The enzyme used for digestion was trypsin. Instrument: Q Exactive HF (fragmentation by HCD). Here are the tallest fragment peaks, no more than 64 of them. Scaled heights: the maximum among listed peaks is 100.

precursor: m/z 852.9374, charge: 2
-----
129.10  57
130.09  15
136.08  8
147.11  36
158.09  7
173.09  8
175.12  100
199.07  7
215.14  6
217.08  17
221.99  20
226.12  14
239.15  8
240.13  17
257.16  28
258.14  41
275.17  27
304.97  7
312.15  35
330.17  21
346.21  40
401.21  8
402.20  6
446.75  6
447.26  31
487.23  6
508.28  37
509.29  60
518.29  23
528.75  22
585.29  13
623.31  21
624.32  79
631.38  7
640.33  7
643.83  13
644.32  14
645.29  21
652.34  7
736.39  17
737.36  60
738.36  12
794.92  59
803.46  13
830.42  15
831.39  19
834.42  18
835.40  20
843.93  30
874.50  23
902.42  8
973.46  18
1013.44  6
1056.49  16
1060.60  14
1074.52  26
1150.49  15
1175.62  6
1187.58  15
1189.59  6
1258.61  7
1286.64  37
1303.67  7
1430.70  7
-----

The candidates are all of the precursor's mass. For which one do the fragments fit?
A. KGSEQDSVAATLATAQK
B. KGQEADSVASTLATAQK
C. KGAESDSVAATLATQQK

A, i.e. KGSEQDSVAATLATAQK.

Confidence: confident, 99%
Fragment matches: 129.10 = y1-H2O, 130.09 = y1-NH3, 147.11 = y1, 173.09 = internal AT, 199.07 = internal SE-H2O, 215.14 = internal TL, 217.08 = internal SE, 257.16 = y2-H2O, 258.14 = y2-NH3, 275.17 = y2, 346.21 = y3, 402.20 = b4, 447.26 = y4, 487.23 = b10(2+), 518.29 = y5, 528.75 = b11-H2O(2+), 585.29 = b12-H2O(2+), 631.38 = y6, 643.83 = y13-NH3(2+), 645.29 = b6, 652.34 = y13(2+), 803.46 = y8, 831.39 = b8, 843.93 = precursor-H2O(2+), 874.50 = y9, 902.42 = b9, 973.46 = b10, 1056.49 = b11-H2O, 1060.60 = y11, 1074.52 = b11, 1175.62 = y12, 1187.58 = b12, 1258.61 = b13, 1286.64 = y13-NH3, 1303.67 = y13, 1430.70 = b15